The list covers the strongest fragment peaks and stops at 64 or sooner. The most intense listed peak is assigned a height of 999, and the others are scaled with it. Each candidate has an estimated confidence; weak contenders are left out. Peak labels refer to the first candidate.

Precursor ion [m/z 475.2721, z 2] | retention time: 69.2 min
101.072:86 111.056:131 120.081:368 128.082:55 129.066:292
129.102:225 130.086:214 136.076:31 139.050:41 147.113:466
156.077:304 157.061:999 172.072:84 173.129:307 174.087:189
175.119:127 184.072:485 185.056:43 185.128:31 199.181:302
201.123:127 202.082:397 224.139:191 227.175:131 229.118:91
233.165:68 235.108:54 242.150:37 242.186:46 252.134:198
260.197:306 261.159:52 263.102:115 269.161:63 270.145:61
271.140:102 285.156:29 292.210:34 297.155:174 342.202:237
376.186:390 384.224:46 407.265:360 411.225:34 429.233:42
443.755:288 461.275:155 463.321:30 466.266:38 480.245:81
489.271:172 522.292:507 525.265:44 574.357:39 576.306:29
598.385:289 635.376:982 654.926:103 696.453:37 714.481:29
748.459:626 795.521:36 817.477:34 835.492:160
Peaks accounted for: imm F (120.081), y(1)-H2O (129.102), y(1)-NH3 (130.086), y(1) (147.113), int(SL-CO) (173.129), a(2) (174.087), b(2)-H2O (184.072), int(LL-CO) (199.181), int(SL) (201.123), b(2) (202.082), int(LL) (227.175), int(LD) (229.118), int(FL-CO) (233.165), int(DF-CO) (235.108), y(2)-H2O (242.186), y(2) (260.197), int(FL) (261.159), int(DF) (263.102), b(3)-H2O (297.155), int(LLD) (342.202), int(LDF) (376.186), y(3) (407.265), int(SLLD) (429.233), precursor-H2O++ (466.266), int(LLDF) (489.271), y(4) (522.292), b(5)-H2O (525.265), y(5) (635.376), y(6) (748.459), y(7)-H2O (817.477), y(7) (835.492)
Suggested sequence: (cam)-GSLLDFLK
Conf.: very likely, 85%
Other candidates: other [long shot, 15%]
Molecular formula: C44H72N10O13 | Theoretical neutral mass: 948.5280 Da | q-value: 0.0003 | Stretches of unproven order: none

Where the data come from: Species listed for the study: Homo sapiens and Mus musculus. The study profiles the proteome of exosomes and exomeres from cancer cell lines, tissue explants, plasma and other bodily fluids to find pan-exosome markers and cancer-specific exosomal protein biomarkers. The sample: strain: 4T1 (breast cancer cell line); material: exosomes from cell culture supernatant; extract: sequential ultracentrifugation, tryptic digest. The digesting enzyme was trypsin. Fragmentation technique: HCD.